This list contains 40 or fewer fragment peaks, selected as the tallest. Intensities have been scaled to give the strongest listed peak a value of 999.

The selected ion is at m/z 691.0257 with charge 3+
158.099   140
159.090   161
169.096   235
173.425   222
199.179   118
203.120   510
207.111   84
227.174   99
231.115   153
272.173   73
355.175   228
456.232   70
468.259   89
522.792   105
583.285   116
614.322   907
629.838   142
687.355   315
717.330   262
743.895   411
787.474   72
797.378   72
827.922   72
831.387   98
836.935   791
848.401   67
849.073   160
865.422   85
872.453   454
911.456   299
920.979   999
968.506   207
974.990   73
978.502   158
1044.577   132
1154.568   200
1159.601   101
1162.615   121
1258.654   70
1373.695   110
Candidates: {"MVPAWLDVDQENLRGTVK": "99%"}
Precursor mass error: -0.7 ppm
Protein's organism: [Clostridium] asparagiforme
Precursor neutral mass: 2070.055 Da
Peak identities:
* 159.090 = immonium W
* 169.096 = int(PA)
* 203.120 = a2
* 231.115 = b2
* 355.175 = int(PAW)
* 468.259 = int(PAWL)
* 522.792 = y9++
* 583.285 = int(PAWLD)
* 614.322 = y16+++
* 629.838 = y11++
* 687.355 = y12++
* 743.895 = y13++
* 787.474 = y7
* 827.922 = y14-H2O++
* 836.935 = y14++
* 872.453 = y15++
* 920.979 = y16++
* 1044.577 = y9
* 1159.601 = y10
* 1373.695 = y12

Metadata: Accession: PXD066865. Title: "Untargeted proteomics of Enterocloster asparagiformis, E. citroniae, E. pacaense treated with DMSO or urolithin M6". The sample: material: cell lysate; treatment: vehicle (DMSO); time: 4 h. Protease used: trypsin. Acquired on Orbitrap Fusion.